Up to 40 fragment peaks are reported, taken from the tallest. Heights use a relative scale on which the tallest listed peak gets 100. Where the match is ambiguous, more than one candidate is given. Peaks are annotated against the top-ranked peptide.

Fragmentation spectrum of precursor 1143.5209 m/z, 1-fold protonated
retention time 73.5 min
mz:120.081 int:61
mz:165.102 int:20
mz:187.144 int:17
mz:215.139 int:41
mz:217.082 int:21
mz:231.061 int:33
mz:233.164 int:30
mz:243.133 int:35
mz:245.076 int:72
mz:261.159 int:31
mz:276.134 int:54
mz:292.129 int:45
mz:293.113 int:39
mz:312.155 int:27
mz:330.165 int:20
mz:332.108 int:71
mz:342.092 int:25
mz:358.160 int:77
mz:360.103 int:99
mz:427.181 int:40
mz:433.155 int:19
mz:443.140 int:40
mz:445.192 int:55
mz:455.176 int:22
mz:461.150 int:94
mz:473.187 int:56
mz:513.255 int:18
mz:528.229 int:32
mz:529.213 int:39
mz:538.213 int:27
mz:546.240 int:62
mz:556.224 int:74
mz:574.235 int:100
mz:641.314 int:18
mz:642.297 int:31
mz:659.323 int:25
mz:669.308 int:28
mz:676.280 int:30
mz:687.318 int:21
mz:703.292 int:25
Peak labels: 215.139 = b2 +LT; 330.165 = b3 +D; 445.192 = b4 +D; 574.235 = b5 +E; 687.318 = b6 +L; 292.129 = y2-H2O; 427.181 = b4-H2O; 556.224 = b5-H2O; 669.308 = b6-H2O; 187.144 = a2; 546.240 = a5; 659.323 = a6; 332.108 = int. TDD; 342.092 = int. DDE-H2O; 358.160 = int. DEL; 360.103 = int. DDE; 461.150 = int. TDDE; 473.187 = int. DDEL; 120.081 = imm(F)
Leading candidate: LTDDELFQY
Estimated confidence: 0.99
Chemical formula: C52H74N10O19 | Theoretical neutral mass: 1142.5132 Da | Mass error: +0.4 ppm | Matched intensity: 60% | Cleavages seen: 5 of 8 | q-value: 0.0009 | Protein match: Phosphatidylinositol 4,5-bisphosphate 3-kinase catalytic subunit delta isoform (PIK3CD, O00329) | Residues: 603-611 | Species: Homo sapiens | Residues whose order the peaks leave open: L1-T2, F7-Y9

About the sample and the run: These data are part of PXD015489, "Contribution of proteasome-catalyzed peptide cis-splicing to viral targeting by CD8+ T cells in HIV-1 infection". The sample comes from Homo sapiens. The sample: strain: C8166; material: T cell line cells; treatment: uninfected; extract: HLA class I-bound peptides (W6/32 immunoprecipitation). The peptides were measured without protease digestion. Mass spectrometer: Orbitrap Fusion Lumos.